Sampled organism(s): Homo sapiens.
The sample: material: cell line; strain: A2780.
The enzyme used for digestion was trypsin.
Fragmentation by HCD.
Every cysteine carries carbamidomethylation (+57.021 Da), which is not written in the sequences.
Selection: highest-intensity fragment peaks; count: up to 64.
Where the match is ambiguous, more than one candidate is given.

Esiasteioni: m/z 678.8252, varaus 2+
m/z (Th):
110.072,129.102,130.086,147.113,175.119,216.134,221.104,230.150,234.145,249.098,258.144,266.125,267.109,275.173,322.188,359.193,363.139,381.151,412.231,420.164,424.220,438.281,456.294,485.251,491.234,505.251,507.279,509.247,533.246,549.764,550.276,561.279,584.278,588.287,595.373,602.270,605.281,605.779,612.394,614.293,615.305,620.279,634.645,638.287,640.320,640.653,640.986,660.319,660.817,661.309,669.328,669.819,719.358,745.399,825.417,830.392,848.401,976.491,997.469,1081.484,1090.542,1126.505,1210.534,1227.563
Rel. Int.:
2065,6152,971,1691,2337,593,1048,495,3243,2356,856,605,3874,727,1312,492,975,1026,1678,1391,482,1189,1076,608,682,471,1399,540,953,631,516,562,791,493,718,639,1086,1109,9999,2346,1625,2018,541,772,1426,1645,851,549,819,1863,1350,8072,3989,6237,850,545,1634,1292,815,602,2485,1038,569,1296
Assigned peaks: y1 +K = 147.113 | y2 +S = 234.145 | y5 +SSV = 507.279 | y7 +PD = 719.358 | y8 +E = 848.401 | y9 +K = 976.491 | y10 +N = 1090.542 | b2 +EH = 267.109 | b3 +N = 381.151 | b4 +K = 509.247 | b5 +E = 638.287 | b11 = 1210.534 | y1-18 = 129.102 | y1-17 = 130.086 | y2-18 = 216.134 | y6-17 = 605.281 | y8-18 = 830.392 | b2-18 = 249.098 | b3-18 = 363.139 | b4-18 = 491.234 | b5-18 = 620.279 | precursor-18^2+ = 669.819 | int. KE-28 = 230.150 | int. KE = 258.144 | H immonium = 110.072
First choice: EHNKEPDSSVSK (99%)
Modifications: none | Chemical formula: C55H89N17O23 | Bond coverage: 7 of 11 | Protein: Splicing regulatory glutamine/lysine-rich protein 1 (SREK1, Q8WXA9) | Residues: 462-473 | Organism: Homo sapiens | Measured neutral mass: 1355.636 Da | Order not shown by the fragments: E1-H2, P6-D7, S8-V10